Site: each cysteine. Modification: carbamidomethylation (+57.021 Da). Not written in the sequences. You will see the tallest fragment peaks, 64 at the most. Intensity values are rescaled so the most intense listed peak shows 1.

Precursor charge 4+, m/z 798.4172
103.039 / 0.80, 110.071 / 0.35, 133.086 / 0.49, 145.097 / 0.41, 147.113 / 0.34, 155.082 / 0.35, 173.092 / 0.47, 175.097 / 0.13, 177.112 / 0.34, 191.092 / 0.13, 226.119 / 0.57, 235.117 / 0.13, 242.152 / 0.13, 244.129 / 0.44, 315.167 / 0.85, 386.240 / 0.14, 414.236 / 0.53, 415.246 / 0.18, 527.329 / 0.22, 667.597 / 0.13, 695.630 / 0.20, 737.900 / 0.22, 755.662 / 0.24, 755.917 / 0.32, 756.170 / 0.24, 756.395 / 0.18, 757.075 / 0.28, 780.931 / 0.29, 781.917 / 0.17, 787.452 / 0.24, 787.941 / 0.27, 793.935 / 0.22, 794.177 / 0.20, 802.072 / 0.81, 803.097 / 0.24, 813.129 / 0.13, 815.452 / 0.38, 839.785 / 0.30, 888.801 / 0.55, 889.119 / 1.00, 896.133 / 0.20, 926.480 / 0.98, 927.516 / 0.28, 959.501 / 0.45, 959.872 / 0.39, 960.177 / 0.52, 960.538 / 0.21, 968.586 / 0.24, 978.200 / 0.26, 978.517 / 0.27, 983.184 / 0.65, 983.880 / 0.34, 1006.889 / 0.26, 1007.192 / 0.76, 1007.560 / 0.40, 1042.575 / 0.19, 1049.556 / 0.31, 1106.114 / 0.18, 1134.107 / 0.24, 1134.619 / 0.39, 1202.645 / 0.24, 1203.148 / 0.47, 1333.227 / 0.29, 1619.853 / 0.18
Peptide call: ATAAVIFLHGLGDTGHGWAEAFAGIRSSHIK, probable, 90%
Modified residues: none
Chemical formula: C145H220N42O40
Explained intensity: 33%
Backbone bonds with an ion: 6 of 30
Taxon: Homo sapiens
Order not shown by the fragments: A1-T2, I6-L8, H9-I30
Annotation: 147.113 [y1], 802.072 [y23+++], 926.480 [y26+++], 959.501 [y27+++], 983.184 [y28+++], 173.092 [b2], 244.129 [b3], 315.167 [b4], 414.236 [b5], 155.082 [b2-H2O], 226.119 [b3-H2O], 145.097 [a2], 386.240 [a5], 242.152 [int(AAV)], 110.071 [immonium H]

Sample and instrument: Sample source (organism): Homo sapiens. enzyme=trypsin. Peptide fragmentation: HCD.